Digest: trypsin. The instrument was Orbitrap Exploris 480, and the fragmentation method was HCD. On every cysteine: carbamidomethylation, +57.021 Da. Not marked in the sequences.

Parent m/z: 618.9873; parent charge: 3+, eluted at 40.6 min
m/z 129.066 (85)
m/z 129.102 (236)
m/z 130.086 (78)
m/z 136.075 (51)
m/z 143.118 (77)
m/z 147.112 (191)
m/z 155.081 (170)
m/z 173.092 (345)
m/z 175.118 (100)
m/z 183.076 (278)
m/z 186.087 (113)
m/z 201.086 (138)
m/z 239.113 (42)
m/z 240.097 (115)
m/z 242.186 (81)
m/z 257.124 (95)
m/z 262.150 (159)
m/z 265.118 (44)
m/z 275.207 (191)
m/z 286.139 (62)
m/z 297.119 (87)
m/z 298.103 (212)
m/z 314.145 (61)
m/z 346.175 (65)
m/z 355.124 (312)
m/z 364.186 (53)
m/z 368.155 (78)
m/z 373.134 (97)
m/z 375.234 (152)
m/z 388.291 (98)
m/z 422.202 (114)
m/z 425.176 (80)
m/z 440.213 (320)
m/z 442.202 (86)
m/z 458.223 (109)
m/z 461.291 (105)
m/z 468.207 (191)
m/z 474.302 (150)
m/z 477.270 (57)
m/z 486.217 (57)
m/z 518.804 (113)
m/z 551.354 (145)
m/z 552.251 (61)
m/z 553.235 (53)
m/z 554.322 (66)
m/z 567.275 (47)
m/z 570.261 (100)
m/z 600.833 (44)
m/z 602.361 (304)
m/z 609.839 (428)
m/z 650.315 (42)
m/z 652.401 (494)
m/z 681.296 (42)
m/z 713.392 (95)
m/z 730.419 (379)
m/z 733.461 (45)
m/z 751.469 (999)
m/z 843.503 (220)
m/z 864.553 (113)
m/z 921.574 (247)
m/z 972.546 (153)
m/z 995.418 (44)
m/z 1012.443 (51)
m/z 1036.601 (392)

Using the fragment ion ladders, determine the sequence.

Precursor record: m/z 618.9873 | charge 3+ | neutral mass 1853.940 Da.

The y ladder begins at 19.018 (water plus a proton) and is read from the C-terminus:
y1 175.118: +156.100 = R
y2 262.150: +87.032 = S
y3 375.234: +113.084 = L/I
y4 474.302: +99.068 = V
y5 602.361: +128.059 = Q
y6 730.419: +128.058 = Q
y7 843.503: +113.084 = L/I
y8 972.546: +129.043 = perhaps E
Delta mass, final y ion to intact peptide (MH+): 882.40 = an unresolved gap

Start at 1.007 (a proton) and follow the b series from the N-terminus:
b2 257.124: +256.117 = perhaps Q + Q
b4 442.202: +185.078 = perhaps A + N, or G + Q (order unknown)
b5 570.261: +128.059 = Q
b(n) 1012.443: +442.182 = an unresolved gap

Joining the ladders at b 570.261 and y 972.546: 313.15 = an unresolved gap

What the steps support is (256.117 Da)(185.078 Da)Q(313.15 Da)(129.043 Da)LQQVLSR; they leave the rest open. L = Leu or Ile.

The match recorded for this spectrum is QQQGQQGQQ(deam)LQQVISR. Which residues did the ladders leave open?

- QQ: calculated 256.117, observed 256.117
- QG: calculated 185.080, observed 185.078
- QGQ: calculated 313.139, observed 313.15
- Q(deam): calculated 129.043, observed 129.043
Calculated mass 1853.934 Da; observed 1853.940 Da.

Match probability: 0.90
Interpreted peaks:
* 175.118 = y1+
* 239.113 = b2-H2O+
* 240.097 = b2-NH3+
* 257.124 = b2+
* 262.150 = y2+
* 314.145 = int. QQG
* 368.155 = b3-NH3+
* 375.234 = y3+
* 425.176 = b4-NH3+
* 442.202 = b4+
* 474.302 = y4+
* 552.251 = b5-H2O+
* 553.235 = b5-NH3+
* 570.261 = b5+
* 602.361 = y5+
* 681.296 = b6-NH3+
* 713.392 = y6-NH3+
* 730.419 = y6+
* 843.503 = y7+
* 972.546 = y8+
* 995.418 = b9-NH3+
* 1012.443 = b9+